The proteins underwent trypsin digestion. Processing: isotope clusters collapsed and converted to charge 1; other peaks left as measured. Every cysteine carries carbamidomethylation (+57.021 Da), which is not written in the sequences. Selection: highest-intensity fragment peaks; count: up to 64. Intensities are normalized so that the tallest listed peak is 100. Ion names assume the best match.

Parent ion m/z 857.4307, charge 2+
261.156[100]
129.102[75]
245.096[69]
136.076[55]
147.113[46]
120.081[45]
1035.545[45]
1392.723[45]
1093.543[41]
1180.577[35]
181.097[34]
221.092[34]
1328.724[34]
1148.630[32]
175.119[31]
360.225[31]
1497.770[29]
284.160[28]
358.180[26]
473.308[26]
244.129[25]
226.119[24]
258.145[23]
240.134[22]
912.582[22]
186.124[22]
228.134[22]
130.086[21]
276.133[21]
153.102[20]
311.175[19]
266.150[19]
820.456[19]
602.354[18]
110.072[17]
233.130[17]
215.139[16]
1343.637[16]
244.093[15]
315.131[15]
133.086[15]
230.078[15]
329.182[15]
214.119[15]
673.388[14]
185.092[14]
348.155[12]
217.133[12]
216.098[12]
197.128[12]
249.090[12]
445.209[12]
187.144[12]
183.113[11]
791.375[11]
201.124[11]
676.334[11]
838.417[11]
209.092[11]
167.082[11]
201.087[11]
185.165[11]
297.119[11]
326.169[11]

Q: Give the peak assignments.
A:
261.156	y(2)
129.102	y(1)-H2O
136.076	imm Y
147.113	y(1)
120.081	imm F
1035.545	y(9)
1392.723	y(12)
221.092	b(2)
1328.724	y(12)-CH4SO
1148.630	y(10)
360.225	y(3)
358.180	internal PM(ox)L
473.308	y(4)
244.129	y(2)-NH3
130.086	y(1)-NH3
820.456	y(7)
602.354	y(5)
329.182	internal LSQ
673.388	y(6)
348.155	internal FAE
445.209	internal PM(ox)LS

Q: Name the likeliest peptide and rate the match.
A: YGTPM(ox)LSQFAELVNK
Match confidence: 0.99
Other possibilities: none found

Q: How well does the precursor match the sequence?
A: The expected m/z is 857.4295, making the error +1.5 ppm.

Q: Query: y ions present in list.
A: y1, y2, y3, y4, y5, y6, y7, y9, y10 and y12.

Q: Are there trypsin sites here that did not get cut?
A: No missed cleavages.

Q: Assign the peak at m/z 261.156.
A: You are looking at y(2) at m/z 261.156, which corresponds to the last 2 residues (NK), charge 1+.